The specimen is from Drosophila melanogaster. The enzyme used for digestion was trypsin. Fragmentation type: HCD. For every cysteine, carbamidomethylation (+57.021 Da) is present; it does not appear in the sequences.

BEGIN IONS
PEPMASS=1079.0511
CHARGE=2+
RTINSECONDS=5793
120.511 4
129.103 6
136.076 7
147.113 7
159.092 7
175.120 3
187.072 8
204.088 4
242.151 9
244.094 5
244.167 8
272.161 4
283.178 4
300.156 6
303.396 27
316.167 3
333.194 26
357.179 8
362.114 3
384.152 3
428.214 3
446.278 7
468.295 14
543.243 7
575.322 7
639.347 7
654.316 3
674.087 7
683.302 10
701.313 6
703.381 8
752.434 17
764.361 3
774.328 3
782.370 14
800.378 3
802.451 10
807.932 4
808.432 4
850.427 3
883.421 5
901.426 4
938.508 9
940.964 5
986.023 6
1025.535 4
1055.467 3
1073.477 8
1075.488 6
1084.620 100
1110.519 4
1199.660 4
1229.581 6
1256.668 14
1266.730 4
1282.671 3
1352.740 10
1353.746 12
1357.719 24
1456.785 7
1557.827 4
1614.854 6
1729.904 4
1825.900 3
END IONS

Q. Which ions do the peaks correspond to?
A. y1-18 129.103, y1 147.113, imm. W 159.092, b2 187.072, internal IQ 242.151, internal QD 244.094, a3 272.161, internal PGK 283.178, b3 300.156, y2-17 316.167, y2 333.194, internal IQD 357.179, b4 428.214, y3 446.278, b5 543.243, y4 575.322, internal PGKVQE 639.347, b7-18 683.302, b7 701.313, y5 703.381, b8-18 782.370, b8 800.378, y6 802.451, y15(2+) 807.932, y15(2+) iso1 808.432, b9-18 883.421, b9 901.426, y18(2+) 986.023, b11-18 1055.467, b11 1073.477, y9 1084.620, y11 1256.668, y12 1357.719, y13 1456.785, y14 1557.827, y15 1614.854

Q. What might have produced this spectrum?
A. GEIQDGTVTGDPGKVQEIWK, 99%

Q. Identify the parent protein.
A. D-2-hydroxyglutarate dehydrogenase, mitochondrial (CG3835, A0A0F6QCQ6), residues 380 to 399 (shared; other genes: 1).

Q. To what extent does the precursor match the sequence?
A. Calc. m/z 1079.0448, error +5.9 ppm.

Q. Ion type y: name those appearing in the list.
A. y1, y2, y3, y4, y5, y6, y9, y11, y12, y13, y14, y15 and y18.

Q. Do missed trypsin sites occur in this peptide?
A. Yes, 1: after K14.